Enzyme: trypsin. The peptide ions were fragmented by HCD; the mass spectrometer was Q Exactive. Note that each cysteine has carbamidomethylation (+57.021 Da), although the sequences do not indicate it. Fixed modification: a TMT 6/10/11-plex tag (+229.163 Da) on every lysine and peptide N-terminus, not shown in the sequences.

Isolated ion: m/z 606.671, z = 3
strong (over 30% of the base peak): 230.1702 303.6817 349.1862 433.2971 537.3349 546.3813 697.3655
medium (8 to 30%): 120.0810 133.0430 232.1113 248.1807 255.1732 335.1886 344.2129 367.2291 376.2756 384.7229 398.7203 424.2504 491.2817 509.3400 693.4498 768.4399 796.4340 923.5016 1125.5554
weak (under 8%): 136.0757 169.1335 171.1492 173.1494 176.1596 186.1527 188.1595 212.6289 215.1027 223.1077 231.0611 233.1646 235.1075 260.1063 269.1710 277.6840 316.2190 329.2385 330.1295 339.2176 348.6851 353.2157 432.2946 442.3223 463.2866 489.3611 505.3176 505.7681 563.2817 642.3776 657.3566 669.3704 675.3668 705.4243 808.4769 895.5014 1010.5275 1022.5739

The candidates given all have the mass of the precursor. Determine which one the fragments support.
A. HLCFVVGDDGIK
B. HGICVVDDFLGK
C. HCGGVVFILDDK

B fits best. Match counts for b and y ions: 4 for A, 21 for B and 2 for C.

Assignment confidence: 0.99
Assigned peaks:
433.2971: y2
349.1862: b4^2+
537.3349: b3
230.1702: intact tag
546.3813: y3
697.3655: b4
120.0810: Imm-F
424.2504: b2
376.2756: y1
133.0430: Imm-C(cam)
796.4340: b5
367.2291: b1
398.7203: b5^2+
693.4498: y4
1125.5554: b8
509.3400: a3
768.4399: a5
923.5016: y6
232.1113: int(CV-28)
808.4769: y5
563.2817: b8^2+
669.3704: a4
330.1295: int(VDD)
269.1710: b3^2+
260.1063: int(CV)
505.7681: b7^2+
1010.5275: b7
215.1027: int(VD)
1022.5739: y7
895.5014: b6
231.0611: int(DD)
212.6289: b2^2+